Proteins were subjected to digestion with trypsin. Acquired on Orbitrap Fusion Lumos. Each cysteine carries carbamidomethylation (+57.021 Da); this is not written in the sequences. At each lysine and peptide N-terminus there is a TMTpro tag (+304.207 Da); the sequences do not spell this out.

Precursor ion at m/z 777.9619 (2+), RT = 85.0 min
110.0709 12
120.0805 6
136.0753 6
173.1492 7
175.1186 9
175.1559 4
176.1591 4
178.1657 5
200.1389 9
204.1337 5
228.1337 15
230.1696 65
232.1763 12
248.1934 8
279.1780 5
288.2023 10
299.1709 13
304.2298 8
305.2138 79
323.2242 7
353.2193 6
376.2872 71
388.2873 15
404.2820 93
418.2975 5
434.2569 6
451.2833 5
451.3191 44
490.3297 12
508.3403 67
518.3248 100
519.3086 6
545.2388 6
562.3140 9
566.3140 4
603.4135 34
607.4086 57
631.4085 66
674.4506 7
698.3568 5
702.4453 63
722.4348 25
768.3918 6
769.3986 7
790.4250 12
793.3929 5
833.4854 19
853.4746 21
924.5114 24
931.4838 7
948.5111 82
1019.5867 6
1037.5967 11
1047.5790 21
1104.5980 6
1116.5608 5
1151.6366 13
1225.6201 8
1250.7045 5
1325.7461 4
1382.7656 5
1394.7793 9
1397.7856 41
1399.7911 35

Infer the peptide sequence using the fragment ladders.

Given a precursor m/z of 777.9619 and a charge of 2+, the neutral mass equals 1553.909 Da.

y ladder, starting at 19.018 for water plus a proton, read from the C-terminus:
y1 451.3191: +432.3013 = K(+304.21)
y2 508.3403: +57.0212 = G
y3 607.4086: +99.0683 = V
y4 722.4348: +115.0262 = D
y5 853.4746: +131.0398 = M
y6 924.5114: +71.0368 = A
y7 1037.5967: +113.0853 = L/I
y8 1151.6366: +114.0399 = N
From the last y ion up to MH+: 403.28 = V with the terminal +304.21

Stepping through the b ions from the N-terminus, beginning from a proton (1.007):
b1 404.2820: +403.2747 = V with the terminal +304.21
b2 518.3248: +114.0428 = N
b3 631.4085: +113.0837 = L/I
b4 702.4453: +71.0368 = A
b5 833.4854: +131.0401 = M
b6 948.5111: +115.0257 = D
b7 1047.5790: +99.0679 = V
b8 1104.5980: +57.0190 = G
Gap from the last b ion to MH+ - H2O: 432.31 = K(+304.21)

The peptide comes out as VNLAMDVGK, calculated mass 1553.910 Da. The steps do not tell L from I, so the letters chosen there are not shown by the ladders.

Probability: 0.99
Peak identities: b2 at 518.32, b1 at 404.28, b6 at 948.51, cleaved tag at 305.21, a1 at 376.29, y2 at 508.34, b3 at 631.41, b4 at 702.45, y3 at 607.41, y1 at 451.32, a3 at 603.41, y4 at 722.43, y6 at 924.51, y5 at 853.47, b7 at 1047.58, b5 at 833.49, int(NL) at 228.13, int(NLA) at 299.17, y8 at 1151.64, a2 at 490.33, y7 at 1037.60, int(NL-CO) at 200.14, a4 at 674.45, b6-NH3 at 931.48, y7-H2O at 1019.59, b8 at 1104.60